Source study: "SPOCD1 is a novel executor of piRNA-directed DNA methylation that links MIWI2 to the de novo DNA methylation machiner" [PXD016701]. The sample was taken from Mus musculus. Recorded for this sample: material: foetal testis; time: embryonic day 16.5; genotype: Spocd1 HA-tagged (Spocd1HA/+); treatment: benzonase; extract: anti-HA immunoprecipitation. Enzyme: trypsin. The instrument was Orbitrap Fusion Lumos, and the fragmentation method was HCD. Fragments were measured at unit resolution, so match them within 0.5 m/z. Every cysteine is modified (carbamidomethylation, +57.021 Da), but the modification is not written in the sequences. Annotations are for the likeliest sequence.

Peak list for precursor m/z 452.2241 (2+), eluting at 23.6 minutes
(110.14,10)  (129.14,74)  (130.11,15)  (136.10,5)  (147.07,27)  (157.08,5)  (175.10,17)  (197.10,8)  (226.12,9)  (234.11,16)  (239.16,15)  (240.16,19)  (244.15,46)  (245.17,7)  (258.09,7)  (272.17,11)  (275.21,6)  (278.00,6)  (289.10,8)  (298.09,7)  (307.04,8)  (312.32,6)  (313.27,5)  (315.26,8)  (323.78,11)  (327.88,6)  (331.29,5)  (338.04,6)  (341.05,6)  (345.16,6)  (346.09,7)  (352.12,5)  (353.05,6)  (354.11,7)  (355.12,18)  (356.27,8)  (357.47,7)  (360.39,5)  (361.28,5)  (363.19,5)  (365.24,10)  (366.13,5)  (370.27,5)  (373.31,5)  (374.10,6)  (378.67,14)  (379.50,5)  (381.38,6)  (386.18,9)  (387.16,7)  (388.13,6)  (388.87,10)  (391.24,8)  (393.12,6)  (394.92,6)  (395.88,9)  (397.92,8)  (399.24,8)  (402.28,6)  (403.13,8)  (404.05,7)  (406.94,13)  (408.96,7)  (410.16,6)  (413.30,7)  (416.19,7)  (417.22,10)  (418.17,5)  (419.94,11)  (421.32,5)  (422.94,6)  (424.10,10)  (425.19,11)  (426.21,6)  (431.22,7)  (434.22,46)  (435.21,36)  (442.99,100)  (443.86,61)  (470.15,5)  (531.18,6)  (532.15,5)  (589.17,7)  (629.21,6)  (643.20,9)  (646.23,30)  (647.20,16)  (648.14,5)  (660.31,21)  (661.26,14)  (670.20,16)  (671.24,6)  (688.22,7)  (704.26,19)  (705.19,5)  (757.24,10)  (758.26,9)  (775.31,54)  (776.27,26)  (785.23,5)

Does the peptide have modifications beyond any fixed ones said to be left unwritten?
No modifications to list.

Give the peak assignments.
ion	m/z
y1	147.07
y2	244.15
y3	373.31
y5	589.17
y6	704.26
y7	775.31
b3	315.26
b5	531.18
b6	660.31
b7	757.24
y1-H2O	129.14
y2-H2O	226.12
y3-H2O	355.12
b3-NH3	298.09
b6-NH3	643.20
prec-H2O++	442.99
y6 iso1	705.19
y7 iso1	776.27

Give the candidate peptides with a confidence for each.
KADSEEPK
Posterior probability: 99%

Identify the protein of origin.
Nuclear pore complex protein Nup153 (Nup153, E9Q3G8), residues 1110 to 1117.

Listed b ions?
b3, b5, b6 and b7.

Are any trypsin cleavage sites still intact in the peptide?
Yes, 1: after K1.

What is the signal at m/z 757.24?
The annotation at m/z 757.24 is b7, which stands for the first 7 residues (KADSEEP), charge 1+.